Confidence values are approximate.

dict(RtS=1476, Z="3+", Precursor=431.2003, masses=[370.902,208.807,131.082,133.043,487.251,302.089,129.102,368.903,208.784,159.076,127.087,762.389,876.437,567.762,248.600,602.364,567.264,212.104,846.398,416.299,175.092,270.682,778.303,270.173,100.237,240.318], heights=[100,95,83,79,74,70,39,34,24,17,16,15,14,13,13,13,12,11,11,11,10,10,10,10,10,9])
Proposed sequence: SAC(cam)PNC(cam)GELRK (prob. 99%)
Modifications: carbamidomethylation on C3 and carbamidomethylation on C6; Error: -1.4 ppm; Explained intensity: 46%; Bonds covered: 6 of 10; Neutral mass: 1290.579 Da; Order not fixed by the main ion series: S1-A2, G7-E8, L9-K11
Identified fragments:
129.10 y1-H2O+
131.08 a2+
133.04 imm C(cam)
159.08 b2+
416.30 y3+
487.25 y8++
567.26 y9++
567.76 y9++ M+1
602.36 y5+
762.39 y6+
876.44 y7+

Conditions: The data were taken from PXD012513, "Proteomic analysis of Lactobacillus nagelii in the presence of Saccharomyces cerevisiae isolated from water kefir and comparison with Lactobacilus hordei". Sample conditions: organism: Liquorilactobacillus hordei; strain: TMW 1.1822; material: whole culture cells; treatment: none (single culture); time: 10 hour; medium: water kefir medium. Digestion protease: trypsin. The peptide ions were fragmented by HCD; the mass spectrometer was Q Exactive HF.